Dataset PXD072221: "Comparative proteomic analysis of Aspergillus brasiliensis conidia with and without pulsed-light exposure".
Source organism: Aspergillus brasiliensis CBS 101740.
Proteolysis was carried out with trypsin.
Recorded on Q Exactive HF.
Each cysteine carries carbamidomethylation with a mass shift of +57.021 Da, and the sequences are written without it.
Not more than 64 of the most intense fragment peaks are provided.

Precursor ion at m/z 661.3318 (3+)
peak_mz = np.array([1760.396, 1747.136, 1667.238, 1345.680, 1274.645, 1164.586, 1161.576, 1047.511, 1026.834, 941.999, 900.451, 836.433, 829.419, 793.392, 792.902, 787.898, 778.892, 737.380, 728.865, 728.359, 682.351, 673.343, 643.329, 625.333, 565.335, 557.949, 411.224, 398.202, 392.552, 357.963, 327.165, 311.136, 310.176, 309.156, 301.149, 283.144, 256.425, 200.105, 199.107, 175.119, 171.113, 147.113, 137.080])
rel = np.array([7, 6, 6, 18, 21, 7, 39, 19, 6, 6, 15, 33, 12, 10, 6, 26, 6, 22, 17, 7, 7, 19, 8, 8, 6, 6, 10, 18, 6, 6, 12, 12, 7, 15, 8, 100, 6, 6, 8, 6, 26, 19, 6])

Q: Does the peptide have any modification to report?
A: Modifications to report: none.

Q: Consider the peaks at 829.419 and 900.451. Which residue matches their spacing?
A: The distance between the peaks is 71.032, which fits the residue mass of alanine (A), 71.037.

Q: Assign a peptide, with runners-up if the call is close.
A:
  YFPTQALNFAFRDTYK (99%)

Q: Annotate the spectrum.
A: 147.113 y1, 171.113 internal-PT-CO, 199.107 internal-PT, 283.144 a2, 301.149 internal-TQA, 309.156 internal-PTQ-H2O, 310.176 y2, 311.136 b2, 327.165 internal-PTQ, 398.202 internal-PTQA, 411.224 y3, 557.949 y14(3+), 625.333 internal-PTQALN, 673.343 y11(2+), 682.351 y5, 728.359 y12-H2O(2+), 728.865 b12(2+), 737.380 y12(2+), 778.892 y13-H2O(2+), 787.898 y13(2+), 829.419 y6, 836.433 y14(2+), 900.451 y7, 1047.511 y8, 1161.576 y9, 1274.645 y10, 1345.680 y11